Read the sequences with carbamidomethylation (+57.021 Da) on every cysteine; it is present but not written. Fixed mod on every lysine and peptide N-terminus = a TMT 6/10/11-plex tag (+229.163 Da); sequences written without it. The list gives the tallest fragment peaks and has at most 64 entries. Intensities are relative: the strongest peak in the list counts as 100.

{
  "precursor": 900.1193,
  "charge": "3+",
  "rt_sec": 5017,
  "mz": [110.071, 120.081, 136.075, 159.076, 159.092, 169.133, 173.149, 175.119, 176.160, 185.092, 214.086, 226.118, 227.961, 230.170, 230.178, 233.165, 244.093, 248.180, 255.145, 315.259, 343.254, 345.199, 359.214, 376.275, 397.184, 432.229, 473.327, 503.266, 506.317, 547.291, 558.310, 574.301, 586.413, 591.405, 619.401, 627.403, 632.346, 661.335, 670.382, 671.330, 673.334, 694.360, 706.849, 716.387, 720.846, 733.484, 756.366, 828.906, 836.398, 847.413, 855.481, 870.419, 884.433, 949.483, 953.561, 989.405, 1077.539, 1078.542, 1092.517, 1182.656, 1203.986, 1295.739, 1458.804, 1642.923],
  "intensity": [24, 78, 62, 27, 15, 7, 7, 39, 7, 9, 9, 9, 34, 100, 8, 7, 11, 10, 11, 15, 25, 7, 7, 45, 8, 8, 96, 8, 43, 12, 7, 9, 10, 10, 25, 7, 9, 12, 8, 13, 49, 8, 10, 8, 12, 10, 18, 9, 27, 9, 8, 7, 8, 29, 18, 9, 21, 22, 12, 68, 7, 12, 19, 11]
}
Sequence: EAQDYLQFM[Oxidation]STNEYFLPK, 0.99
PTMs: oxidation on M9 | Chemical formula: C118[13C]8H186N24[15N]2O37S | Mass error: -1.5 ppm | Share of listed intensity explained: 44% | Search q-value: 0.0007 | Measured neutral mass: 2697.336 Da | Stretches of unproven order: A2-Q3, F8-Y14
Fragment annotation: y1 (376.275) | y2 (473.327) | y3 (586.413) | y4 (733.484) | b1 (359.214) | b3 (558.310) | b4 (673.334) | b5 (836.398) | b6 (949.483) | b7 (1077.539) | imm F (120.081) | imm Y (136.075) | cleaved tag (230.170) | b7 isotope (1078.542)

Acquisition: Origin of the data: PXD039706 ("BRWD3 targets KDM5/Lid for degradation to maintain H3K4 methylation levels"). The analysed material came from Drosophila melanogaster. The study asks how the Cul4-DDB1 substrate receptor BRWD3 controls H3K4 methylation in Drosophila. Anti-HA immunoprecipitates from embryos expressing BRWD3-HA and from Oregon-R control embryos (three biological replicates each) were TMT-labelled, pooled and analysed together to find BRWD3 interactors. Conditions of this sample: material: embryos; time: 18-24 h after egg laying; extract: anti-HA immunoprecipitation; mixed conditions: BRWD3-HA IP and Oregon-R control IP, 3 replicates each. Cleavage enzyme: trypsin. Recorded with HCD fragmentation (instrument: Orbitrap Fusion).